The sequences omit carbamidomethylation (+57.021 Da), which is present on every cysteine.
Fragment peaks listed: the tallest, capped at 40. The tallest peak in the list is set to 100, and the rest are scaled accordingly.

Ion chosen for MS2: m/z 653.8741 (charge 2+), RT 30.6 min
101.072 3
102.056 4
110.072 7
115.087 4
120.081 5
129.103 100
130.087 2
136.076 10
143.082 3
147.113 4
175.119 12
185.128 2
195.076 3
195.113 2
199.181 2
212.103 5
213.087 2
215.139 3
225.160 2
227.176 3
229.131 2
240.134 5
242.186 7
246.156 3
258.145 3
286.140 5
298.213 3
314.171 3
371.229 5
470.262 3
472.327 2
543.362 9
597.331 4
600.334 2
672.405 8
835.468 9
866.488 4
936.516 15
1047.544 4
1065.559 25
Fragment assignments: 175.119 (y1) | 246.156 (y2) | 472.327 (y4) | 543.362 (y5) | 672.405 (y6) | 835.468 (y7) | 936.516 (y8) | 1065.559 (y9) | 597.331 (y10^2) | 242.186 (b2) | 371.229 (b3) | 229.131 (y2-17) | 1047.544 (y9-18) | 225.160 (b2-17) | 298.213 (ALL internal) | 314.171 (EAL internal) | 102.056 (immonium E) | 136.076 (immonium Y)
Leading candidate: LKETYEALLAR
Estimated confidence: very strong
Mods: none
Error: +3.4 ppm
Cleavages seen: 9 of 10
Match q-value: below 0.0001
Protein's organism: Homo sapiens

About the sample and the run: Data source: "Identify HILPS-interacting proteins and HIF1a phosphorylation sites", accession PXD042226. In terms of species, the sample is from Homo sapiens. Sample conditions: material: in vitro kinase reaction (recombinant GST-HIF1a); treatment: kinase: PLK1 T210D (active). The proteins underwent trypsin digestion. Fragment spectra were generated by HCD and measured on Q Exactive.